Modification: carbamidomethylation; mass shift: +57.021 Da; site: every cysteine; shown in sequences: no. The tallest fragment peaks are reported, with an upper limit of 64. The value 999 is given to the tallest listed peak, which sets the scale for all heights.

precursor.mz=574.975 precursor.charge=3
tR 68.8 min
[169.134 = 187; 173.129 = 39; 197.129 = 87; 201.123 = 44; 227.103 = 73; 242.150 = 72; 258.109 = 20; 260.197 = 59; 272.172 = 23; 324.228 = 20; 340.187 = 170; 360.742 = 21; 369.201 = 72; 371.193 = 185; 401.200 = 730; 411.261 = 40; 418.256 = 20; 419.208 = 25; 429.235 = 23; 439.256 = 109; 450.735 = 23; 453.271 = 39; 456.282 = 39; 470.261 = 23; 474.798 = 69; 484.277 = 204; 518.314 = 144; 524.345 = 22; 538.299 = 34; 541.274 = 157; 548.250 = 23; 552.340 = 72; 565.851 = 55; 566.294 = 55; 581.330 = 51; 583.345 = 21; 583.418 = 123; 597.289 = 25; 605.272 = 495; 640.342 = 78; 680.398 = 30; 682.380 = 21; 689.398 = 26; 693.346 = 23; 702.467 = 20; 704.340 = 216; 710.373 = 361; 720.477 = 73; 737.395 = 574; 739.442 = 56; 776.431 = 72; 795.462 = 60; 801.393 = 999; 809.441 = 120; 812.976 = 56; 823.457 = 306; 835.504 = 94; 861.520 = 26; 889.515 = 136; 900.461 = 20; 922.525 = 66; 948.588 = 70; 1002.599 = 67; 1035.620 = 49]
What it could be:
1. LQEIPELVPVGEM[+15.9949]PR (0.99)
Modifications: oxidation on M13
Molecular formula: C76H127N19O24S
Protein: Minichromosome maintenance protein 5 (MCM5, P29496)
Order not fixed by the main ion series: L1-Q2, P14-R15
Fragment assignments:
ion	m/z
int VP-CO	169.134
int VP	197.129
int PE	227.103
b(2)	242.150
int QE	258.109
y(2)	272.172
int EIP	340.187
y(7)-CH4SO(2+)	369.201
b(3)	371.193
y(7)(2+)	401.200
y(3)	419.208
int PELV	439.256
y(8)(2+)	450.735
int IPEL	453.271
a(4)	456.282
b(4)	484.277
y(5)-CH4SO	541.274
y(4)	548.250
b(5)	581.330
y(5)	605.272
y(6)-CH4SO	640.342
a(6)	682.380
b(6)-NH3	693.346
y(6)	704.340
b(6)	710.373
y(7)-CH4SO	737.395
a(7)	795.462
y(7)	801.393
b(7)	823.457
y(8)	900.461
b(8)	922.525

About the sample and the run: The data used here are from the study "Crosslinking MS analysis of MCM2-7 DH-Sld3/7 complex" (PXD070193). Sample source (organism): Saccharomyces cerevisiae. The protease here was trypsin. Instrument = Orbitrap Fusion Lumos.